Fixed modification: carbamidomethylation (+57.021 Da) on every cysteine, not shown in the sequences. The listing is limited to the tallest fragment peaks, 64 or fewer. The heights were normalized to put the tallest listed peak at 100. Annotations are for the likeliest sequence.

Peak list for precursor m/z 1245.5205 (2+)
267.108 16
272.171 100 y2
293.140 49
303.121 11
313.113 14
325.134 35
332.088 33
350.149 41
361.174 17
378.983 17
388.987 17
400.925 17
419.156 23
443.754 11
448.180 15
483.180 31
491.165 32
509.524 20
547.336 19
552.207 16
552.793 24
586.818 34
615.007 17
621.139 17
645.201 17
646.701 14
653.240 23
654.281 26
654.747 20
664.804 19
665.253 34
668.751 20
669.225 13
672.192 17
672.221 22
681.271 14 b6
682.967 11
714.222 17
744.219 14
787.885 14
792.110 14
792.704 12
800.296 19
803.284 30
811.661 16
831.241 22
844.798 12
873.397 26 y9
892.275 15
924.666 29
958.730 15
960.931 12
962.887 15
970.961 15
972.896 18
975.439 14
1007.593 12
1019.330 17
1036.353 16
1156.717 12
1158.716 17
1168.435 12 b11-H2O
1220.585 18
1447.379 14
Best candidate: MNSQGYDESSSSTAATSGPTSGDPR (confidence 0.60) / something unlisted (confidence 0.40)

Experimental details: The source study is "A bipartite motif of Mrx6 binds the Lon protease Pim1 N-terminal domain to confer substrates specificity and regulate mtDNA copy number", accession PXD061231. This one is from Saccharomyces cerevisiae. Experimental condition: material: mitochondria. Digestion enzyme: trypsin. The instrument in this experiment was impact II. Where isotope peaks gave a fragment's charge, it was converted to its singly charged m/z.